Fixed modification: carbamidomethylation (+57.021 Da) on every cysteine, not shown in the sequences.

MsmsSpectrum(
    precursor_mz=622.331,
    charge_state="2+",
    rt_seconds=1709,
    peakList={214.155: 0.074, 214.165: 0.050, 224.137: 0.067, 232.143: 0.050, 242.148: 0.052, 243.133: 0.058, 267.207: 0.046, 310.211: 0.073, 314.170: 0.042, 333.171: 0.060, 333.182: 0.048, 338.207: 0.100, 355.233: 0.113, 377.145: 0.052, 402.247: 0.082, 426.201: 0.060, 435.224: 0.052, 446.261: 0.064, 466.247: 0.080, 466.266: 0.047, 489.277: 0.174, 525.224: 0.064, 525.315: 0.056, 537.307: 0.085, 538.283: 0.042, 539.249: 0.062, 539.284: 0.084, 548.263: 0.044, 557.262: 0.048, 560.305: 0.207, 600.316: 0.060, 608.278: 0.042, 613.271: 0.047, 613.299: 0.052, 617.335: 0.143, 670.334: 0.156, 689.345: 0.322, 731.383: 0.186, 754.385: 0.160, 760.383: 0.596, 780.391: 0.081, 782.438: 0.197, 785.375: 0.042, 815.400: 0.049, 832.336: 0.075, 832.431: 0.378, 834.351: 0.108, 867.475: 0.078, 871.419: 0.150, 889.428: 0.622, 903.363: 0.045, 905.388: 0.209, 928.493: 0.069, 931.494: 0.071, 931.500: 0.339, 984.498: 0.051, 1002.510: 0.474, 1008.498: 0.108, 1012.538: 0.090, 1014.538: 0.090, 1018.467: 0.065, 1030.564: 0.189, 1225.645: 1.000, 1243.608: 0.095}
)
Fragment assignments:
333.182  y3 +DAK
446.261  y4 +I
560.305  y5 +N
689.345  y6 +E
760.383  y7 +A
889.428  y8 +E
1002.510  y9 +I
242.148  b2 +QL
355.233  b3 +I
871.419  y8-H2O
984.498  y9-H2O
224.137  b2-H2O
338.207  b3-NH3
466.266  b4-H2O
537.307  b5-H2O
538.283  b5-NH3
780.391  b7-H2O
1008.498  b9-H2O
214.155  a2
314.170  internal IEA
Shortlist:
#1 QLIEAENIDAK (0.99)
Mods: none
Matched intensity: 39%
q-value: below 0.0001
From protein: DNA 3'-5' helicase (uvrD, A0A0H3C7U0)
Location: 159-169
Organism: Caulobacter vibrioides
Observed mass: 1242.647 Da
Apparently also in the isolation window: VLVVTNQSGIGR (2+), giving y2 232.143, y4 402.247, y5 489.277, y6 617.335, y7 731.383, y8 832.431, y9 931.494, y10 1030.564

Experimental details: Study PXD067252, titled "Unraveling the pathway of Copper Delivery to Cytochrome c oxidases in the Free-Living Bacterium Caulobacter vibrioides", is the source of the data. The sample derives from Caulobacter vibrioides NA1000. Conditions of this sample: strain: NA1000; material: whole cells. Enzyme: trypsin. The mass spectrometer was timsTOF Pro.